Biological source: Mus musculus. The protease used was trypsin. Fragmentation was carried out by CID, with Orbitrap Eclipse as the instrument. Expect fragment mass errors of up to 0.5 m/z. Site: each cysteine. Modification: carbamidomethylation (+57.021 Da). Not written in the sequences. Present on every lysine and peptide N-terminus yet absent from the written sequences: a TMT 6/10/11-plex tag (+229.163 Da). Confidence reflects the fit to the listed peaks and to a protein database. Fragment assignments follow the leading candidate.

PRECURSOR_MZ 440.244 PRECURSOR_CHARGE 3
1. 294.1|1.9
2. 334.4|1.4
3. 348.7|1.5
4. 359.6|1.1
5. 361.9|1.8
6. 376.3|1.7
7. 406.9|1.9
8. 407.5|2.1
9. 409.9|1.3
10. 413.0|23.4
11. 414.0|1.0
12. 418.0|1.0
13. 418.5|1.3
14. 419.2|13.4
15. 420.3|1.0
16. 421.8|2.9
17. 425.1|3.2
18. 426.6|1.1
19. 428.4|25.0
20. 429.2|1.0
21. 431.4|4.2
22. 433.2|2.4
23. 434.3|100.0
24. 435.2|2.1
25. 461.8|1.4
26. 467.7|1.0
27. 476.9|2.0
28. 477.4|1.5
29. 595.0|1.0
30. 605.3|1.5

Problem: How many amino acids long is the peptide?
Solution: 8 amino acid residues.

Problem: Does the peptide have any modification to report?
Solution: Yes, report oxidation on M3.

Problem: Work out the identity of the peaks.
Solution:
ion	m/z
y(6)^2	431.4
y(2)	433.2
parent-18^3	434.3

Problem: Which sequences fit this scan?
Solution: IDM[Oxidation]GSHGK (prob. 0.95)